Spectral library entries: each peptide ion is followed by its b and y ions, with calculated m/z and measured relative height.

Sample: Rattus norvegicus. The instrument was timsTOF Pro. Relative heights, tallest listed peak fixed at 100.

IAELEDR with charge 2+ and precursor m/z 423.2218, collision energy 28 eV
290.146 <37%> (y(2)); 314.171 <32%> (b(3)); 419.188 <43%> (y(3)); 532.273 <100%> (y(4)); 661.315 <38%> (y(5));
732.352 <47%> (y(6))

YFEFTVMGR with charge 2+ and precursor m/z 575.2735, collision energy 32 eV
311.139 <26%> (b(2)); 363.181 <38%> (y(3)); 440.182 <6%> (b(3)); 462.249 <54%> (y(4)); 563.297 <49%> (y(5));
710.365 <57%> (y(6)); 839.408 <36%> (y(7)); 986.476 <100%> (y(8))

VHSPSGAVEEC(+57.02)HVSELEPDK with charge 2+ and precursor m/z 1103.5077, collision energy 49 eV
324.167 <71%> (b(3)); 359.193 <70%> (y(3)); 735.378 <100%> (b(8)); 1389.622 <23%> (b(13)); 1570.705 <41%> (y(13))

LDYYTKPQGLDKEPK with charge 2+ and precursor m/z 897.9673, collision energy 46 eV
392.182 <100%> (b(3)); 501.303 <91%> (y(4)); 555.245 <44%> (b(4)); 729.414 <40%> (y(6)); 784.388 <21%> (b(6));
786.436 <39%> (y(7)); 1011.547 <48%> (y(9)); 1139.642 <38%> (y(10)); 1294.631 <50%> (b(11)); 1422.726 <27%> (b(12));
1551.769 <78%> (b(13))